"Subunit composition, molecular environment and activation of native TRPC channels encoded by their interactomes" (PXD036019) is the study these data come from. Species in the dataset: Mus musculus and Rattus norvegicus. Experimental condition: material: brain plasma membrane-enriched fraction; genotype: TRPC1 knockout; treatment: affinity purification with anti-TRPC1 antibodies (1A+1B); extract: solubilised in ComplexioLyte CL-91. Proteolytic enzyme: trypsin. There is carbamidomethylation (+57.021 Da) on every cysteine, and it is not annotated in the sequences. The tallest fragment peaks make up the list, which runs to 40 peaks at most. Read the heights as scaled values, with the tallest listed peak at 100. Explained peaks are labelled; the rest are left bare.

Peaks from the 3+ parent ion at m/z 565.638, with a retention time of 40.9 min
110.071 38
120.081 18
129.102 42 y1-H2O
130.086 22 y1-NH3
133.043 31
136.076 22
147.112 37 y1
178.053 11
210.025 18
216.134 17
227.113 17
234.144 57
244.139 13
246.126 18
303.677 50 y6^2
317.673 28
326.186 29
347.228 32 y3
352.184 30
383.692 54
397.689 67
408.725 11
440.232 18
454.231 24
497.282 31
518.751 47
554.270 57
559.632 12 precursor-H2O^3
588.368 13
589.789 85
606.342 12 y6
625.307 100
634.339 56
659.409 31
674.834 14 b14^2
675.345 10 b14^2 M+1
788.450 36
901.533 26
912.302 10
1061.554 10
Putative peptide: KEM(+15.99)ALLAGATSATSSIK [90%]
Mods: oxidation on M3
Calculated mass: 1693.8920 Da
Matched intensity: 18%
Bond coverage: 3 of 16
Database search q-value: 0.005
Source protein: E3 ubiquitin-protein ligase BRE1B (Rnf40, Q3U319)
Residues whose order the peaks leave open: K1-S11, A12-S14, S15-I16